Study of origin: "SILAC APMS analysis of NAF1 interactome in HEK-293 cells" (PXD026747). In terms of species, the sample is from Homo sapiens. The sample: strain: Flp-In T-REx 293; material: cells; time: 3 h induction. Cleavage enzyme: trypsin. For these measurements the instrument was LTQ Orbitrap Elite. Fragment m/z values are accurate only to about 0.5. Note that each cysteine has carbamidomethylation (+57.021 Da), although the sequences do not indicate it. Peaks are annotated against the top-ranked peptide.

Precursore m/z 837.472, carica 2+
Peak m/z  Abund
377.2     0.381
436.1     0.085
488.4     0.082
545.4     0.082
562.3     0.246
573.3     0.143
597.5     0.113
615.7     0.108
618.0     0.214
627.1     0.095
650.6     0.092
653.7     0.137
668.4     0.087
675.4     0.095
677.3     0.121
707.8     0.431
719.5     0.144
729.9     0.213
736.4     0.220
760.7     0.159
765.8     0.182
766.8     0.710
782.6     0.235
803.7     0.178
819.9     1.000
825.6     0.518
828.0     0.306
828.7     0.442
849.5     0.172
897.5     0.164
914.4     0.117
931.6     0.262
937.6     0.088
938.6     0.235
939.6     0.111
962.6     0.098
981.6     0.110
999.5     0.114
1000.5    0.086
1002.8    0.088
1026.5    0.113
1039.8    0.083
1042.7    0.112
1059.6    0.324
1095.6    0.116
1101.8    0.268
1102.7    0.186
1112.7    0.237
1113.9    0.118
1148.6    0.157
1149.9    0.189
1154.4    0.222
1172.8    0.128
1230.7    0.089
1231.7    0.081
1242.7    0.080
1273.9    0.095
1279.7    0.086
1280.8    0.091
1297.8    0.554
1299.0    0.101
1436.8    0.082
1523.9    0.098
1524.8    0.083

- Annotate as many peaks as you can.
  y3 (377.2) | y5 (562.3) | y6 (675.4) | y8 (931.6) | y9 (1059.6) | y10 (1172.8) | y11 (1273.9) | b9 (999.5) | b10 (1112.7) | b12 (1297.8) | b14 (1523.9) | b6-H2O (597.5) | b9-H2O (981.6) | b10-NH3 (1095.6) | b12-H2O (1279.7) | b12-NH3 (1280.8) | p-H2O++ (828.7) | b9 isotope (1000.5) | b12 isotope (1299.0) | b14 isotope (1524.8)

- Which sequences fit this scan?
  1) ISLSTLQQQLGQPEK(+4.03) - 0.99